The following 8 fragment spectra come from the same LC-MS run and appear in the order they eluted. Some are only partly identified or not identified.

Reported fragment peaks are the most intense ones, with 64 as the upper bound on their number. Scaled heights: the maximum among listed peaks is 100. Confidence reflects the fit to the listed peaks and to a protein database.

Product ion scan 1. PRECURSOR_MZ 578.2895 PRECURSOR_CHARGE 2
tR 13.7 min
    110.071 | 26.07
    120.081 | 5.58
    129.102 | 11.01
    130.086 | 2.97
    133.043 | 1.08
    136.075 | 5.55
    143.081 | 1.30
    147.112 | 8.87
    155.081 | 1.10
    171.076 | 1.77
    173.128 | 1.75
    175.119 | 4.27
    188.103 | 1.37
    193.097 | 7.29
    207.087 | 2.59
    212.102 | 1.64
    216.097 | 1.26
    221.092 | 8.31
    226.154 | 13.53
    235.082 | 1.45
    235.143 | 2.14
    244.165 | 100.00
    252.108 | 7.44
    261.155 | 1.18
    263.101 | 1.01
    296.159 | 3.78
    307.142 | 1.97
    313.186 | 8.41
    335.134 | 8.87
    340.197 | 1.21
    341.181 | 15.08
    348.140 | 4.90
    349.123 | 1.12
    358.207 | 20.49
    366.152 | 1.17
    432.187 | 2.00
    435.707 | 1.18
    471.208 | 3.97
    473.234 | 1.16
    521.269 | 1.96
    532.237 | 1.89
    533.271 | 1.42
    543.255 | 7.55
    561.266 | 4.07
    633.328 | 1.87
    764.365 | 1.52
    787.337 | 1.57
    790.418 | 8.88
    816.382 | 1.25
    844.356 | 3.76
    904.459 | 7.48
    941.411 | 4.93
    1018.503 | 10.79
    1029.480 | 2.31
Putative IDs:
1. HNNPNQYLR | 65%
Fragment annotation:
110.071 → H immonium
136.075 → Y immonium
175.119 → y1+
235.082 → b2-NH3+
252.108 → b2+
348.140 → b3-H2O+
349.123 → b3-NH3+
366.152 → b3+
790.418 → y6+
904.459 → y7+
1018.503 → y8+

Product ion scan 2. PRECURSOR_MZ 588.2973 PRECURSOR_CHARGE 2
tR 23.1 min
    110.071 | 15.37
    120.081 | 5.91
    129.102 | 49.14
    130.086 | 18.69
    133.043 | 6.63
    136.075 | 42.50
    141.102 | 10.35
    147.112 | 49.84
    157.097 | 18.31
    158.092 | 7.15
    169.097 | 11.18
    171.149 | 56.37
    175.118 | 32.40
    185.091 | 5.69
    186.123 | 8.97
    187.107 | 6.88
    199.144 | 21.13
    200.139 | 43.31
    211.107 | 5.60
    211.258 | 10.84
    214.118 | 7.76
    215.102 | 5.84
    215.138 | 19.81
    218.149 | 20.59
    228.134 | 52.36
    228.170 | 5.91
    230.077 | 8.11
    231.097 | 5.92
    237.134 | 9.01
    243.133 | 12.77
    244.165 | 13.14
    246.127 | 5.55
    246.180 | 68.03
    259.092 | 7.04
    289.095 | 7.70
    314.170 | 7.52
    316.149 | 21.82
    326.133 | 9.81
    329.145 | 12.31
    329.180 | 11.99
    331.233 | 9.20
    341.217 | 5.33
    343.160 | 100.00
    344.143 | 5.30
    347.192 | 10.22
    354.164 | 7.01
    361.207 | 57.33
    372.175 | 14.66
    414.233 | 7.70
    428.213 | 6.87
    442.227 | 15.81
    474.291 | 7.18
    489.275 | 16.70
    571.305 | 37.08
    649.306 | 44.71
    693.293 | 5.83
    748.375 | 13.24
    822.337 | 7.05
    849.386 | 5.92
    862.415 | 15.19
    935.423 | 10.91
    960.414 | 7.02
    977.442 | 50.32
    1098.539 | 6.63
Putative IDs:
1. VVDNVC(+57.02)GAVSR | 99%
Precursor mass error: +3.1 ppm | Matched intensity: 31%
Fragment annotation:
133.043 → C(cam) immonium
158.092 → y1-NH3+
171.149 → a2+
175.118 → y1+
199.144 → b2+
228.134 → int GAV
289.095 → int C(+57.02)GA
314.170 → b3+
316.149 → y6-H2O++
329.145 → int VDN
428.213 → b4+
489.275 → y5+
649.306 → y6+
748.375 → y7+
862.415 → y8+
960.414 → y9-NH3+
977.442 → y9+

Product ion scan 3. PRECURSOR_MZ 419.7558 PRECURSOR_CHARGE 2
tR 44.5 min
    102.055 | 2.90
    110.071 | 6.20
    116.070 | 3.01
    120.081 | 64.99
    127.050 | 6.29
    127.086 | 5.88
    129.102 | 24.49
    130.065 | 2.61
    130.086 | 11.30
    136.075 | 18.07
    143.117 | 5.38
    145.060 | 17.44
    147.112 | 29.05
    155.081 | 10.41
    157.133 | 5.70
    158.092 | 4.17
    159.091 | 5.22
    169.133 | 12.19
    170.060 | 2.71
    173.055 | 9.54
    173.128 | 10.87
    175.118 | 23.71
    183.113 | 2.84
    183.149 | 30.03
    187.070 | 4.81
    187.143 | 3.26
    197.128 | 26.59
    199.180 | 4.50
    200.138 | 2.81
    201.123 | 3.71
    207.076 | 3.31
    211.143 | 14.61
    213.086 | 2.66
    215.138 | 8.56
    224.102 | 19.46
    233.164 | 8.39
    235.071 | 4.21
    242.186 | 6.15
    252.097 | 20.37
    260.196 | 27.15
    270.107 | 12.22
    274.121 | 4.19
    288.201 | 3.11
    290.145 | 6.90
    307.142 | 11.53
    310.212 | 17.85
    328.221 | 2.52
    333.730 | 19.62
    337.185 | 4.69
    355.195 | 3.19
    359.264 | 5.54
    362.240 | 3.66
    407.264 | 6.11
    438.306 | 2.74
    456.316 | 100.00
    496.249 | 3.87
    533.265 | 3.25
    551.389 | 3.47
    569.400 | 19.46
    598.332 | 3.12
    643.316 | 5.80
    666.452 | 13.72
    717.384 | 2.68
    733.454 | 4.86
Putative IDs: no reliable match

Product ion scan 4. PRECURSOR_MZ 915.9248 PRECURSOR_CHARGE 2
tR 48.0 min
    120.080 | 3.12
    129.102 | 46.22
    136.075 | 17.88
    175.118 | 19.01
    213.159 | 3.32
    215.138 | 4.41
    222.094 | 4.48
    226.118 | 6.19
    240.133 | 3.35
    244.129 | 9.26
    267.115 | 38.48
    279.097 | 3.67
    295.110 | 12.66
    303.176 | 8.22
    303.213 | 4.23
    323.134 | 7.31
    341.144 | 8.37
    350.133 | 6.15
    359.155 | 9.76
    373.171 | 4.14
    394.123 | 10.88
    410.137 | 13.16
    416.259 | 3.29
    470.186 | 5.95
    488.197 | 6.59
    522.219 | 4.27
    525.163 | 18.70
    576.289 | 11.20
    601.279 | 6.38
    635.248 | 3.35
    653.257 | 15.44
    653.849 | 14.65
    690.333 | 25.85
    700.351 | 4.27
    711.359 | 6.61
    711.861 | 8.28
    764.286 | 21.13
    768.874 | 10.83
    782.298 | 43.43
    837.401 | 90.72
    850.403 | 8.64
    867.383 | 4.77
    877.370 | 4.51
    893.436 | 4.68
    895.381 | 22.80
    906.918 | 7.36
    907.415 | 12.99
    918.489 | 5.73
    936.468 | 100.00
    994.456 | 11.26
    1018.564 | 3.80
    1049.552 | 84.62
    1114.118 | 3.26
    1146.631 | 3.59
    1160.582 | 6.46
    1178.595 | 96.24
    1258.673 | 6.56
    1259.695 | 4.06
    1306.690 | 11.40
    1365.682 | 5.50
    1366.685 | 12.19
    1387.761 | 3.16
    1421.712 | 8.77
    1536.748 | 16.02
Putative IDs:
1. MYDDKEIVFNC(+57.02)IQR | 90%
Precursor mass error: -4.9 ppm | Matched intensity: 84%
Fragment annotation:
120.080 → F immonium
136.075 → Y immonium
175.118 → y1+
213.159 → int IV
244.129 → int DK
267.115 → a2+
279.097 → int YD
295.110 → b2+
303.176 → y2+
359.155 → int DDK
373.171 → int DKE
394.123 → int YDD
410.137 → b3+
416.259 → y3+
488.197 → int DDKE
522.219 → int YDDK
525.163 → b4+
576.289 → y4+
635.248 → b5-H2O+
653.257 → b5+
653.849 → y10++
690.333 → y5+
711.359 → y11++
711.861 → y11++ iso1
764.286 → b6-H2O+
768.874 → y12++
782.298 → b6+
837.401 → y6+
850.403 → y13++
867.383 → a7+
877.370 → b7-H2O+
895.381 → b7+
906.918 → parent-H2O++
907.415 → parent-NH3++
936.468 → y7+
994.456 → b8+
1049.552 → y8+
1160.582 → y9-H2O+
1178.595 → y9+
1306.690 → y10+
1421.712 → y11+
1536.748 → y12+

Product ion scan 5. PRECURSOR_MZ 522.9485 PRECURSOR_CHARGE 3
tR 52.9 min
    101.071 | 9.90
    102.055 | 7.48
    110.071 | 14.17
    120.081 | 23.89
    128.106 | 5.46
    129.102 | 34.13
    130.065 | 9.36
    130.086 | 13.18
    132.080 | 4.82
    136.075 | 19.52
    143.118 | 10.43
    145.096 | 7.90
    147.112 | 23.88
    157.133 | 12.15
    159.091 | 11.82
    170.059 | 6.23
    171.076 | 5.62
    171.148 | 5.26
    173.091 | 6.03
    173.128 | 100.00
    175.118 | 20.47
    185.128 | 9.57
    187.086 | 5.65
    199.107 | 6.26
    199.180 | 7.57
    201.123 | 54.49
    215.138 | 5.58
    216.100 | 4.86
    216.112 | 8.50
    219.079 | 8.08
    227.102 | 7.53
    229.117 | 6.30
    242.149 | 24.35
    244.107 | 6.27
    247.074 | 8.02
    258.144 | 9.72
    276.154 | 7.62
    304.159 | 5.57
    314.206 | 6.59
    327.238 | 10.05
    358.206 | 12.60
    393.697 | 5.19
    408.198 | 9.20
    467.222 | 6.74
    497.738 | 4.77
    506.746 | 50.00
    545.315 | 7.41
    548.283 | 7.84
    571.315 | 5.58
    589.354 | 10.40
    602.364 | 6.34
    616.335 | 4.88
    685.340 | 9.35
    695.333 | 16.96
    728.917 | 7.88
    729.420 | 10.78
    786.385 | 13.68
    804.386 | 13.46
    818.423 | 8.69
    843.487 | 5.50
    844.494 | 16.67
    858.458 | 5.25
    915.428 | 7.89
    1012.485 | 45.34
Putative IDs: no reliable match

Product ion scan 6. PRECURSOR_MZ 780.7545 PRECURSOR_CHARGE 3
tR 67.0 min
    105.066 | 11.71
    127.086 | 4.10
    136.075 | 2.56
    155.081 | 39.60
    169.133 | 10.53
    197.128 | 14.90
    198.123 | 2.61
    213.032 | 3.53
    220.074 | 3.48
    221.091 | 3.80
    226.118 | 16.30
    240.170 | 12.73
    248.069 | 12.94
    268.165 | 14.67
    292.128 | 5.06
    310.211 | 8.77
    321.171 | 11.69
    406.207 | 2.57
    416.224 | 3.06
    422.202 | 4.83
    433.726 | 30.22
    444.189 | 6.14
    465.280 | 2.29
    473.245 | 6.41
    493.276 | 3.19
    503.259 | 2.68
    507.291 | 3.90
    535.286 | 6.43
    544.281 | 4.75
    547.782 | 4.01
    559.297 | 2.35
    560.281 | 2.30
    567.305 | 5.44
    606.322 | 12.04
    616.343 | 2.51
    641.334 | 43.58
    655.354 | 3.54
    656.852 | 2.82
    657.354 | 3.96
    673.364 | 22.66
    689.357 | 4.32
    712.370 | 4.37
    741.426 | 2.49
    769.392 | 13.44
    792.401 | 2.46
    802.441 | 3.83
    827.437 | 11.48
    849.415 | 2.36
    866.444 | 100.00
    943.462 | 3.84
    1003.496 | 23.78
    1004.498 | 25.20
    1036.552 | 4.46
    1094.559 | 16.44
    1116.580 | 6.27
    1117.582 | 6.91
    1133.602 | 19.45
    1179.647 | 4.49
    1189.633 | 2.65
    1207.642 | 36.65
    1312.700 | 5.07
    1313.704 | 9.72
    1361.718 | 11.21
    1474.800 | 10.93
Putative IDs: unassigned
Some peaks fit a peptide that may have been co-isolated: SC(+57.02)PVLPNWPFNTK [z=2] - b2+ 248.069, b4+ 444.189, y5+ 606.322, y6+ 792.401, y8+ 1003.496, y9+ 1116.580, y11+ 1312.700

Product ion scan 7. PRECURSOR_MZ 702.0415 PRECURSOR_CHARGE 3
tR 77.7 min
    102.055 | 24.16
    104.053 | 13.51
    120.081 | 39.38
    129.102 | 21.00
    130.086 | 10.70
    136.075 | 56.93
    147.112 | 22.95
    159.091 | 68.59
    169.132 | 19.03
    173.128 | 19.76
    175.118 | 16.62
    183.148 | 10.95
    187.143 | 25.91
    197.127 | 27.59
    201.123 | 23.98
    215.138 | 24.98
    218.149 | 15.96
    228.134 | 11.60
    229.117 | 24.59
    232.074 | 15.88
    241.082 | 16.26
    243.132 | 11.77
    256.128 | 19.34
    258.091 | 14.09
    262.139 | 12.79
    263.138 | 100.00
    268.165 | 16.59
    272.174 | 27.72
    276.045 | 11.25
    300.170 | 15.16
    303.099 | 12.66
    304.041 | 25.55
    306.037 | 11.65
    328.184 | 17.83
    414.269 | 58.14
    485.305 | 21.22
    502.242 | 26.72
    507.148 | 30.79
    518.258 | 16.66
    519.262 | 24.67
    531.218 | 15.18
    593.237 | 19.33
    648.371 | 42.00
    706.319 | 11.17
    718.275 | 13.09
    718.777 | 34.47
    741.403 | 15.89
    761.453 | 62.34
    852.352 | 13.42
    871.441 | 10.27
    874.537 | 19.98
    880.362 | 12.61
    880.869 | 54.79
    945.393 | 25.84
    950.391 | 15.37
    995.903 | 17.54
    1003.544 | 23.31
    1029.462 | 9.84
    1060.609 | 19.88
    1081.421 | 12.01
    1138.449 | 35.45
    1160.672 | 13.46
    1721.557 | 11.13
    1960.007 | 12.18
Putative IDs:
1. AC(+57.02)EGLVDSLVWIIYAPVAK | 99%
Precursor mass error: -2.3 ppm | Matched intensity: 35%
Fragment annotation:
102.055 → E immonium
129.102 → y1-H2O+
130.086 → y1-NH3+
136.075 → Y immonium
147.112 → y1+
159.091 → W immonium
201.123 → y2-NH3+
218.149 → y2+
232.074 → b2+
268.165 → int APV
328.184 → int LVD
414.269 → y4+
485.305 → y5+
531.218 → b5+
648.371 → y6+
761.453 → y7+
874.537 → y8+
1060.609 → y9+

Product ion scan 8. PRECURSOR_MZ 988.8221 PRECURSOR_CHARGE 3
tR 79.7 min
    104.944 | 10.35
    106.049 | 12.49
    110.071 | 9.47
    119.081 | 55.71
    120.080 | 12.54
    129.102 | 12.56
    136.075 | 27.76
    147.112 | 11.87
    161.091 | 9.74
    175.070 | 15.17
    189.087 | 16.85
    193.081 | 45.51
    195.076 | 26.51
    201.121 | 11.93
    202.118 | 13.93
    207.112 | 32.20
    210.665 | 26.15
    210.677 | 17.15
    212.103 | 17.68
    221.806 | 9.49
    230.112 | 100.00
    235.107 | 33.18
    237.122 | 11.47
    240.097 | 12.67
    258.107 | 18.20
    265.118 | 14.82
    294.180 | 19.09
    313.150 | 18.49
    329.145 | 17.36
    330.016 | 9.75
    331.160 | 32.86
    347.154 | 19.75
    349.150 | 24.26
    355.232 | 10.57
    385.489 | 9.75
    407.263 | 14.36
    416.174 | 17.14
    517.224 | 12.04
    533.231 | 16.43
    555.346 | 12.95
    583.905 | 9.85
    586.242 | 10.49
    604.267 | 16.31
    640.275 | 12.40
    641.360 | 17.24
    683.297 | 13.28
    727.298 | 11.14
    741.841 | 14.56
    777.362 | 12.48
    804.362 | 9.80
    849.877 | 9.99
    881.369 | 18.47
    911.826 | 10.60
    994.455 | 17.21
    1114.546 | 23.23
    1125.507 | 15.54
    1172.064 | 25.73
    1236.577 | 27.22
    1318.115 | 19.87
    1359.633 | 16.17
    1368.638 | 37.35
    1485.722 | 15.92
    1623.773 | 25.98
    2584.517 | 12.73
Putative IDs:
1. SFNPSANYLMSTSVASGILALLSTGTSTSS | 90%
Precursor mass error: +0.4 ppm | Matched intensity: 28%
Fragment annotation:
106.049 → y1+
120.080 → F immonium
136.075 → Y immonium
175.070 → y2-H2O+
193.081 → y2+
207.112 → a2+
235.107 → b2+
347.154 → int STGT
349.150 → b3+
355.232 → int GILA
533.231 → b5+
604.267 → b6+
640.275 → y7+
727.298 → y8+
881.369 → b8+
994.455 → b9+
1125.507 → b10+

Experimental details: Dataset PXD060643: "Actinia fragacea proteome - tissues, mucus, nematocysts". The origin of the sample is Actinia fragacea. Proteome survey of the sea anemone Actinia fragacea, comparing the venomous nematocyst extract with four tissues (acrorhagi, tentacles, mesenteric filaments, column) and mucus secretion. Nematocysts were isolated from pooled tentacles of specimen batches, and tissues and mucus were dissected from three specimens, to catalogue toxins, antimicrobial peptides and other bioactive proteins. Recorded for this sample: material: nematocysts; extract: SDT buffer protein extract, trypsin digest. Proteolysis: trypsin. Data acquired on Q Exactive HF.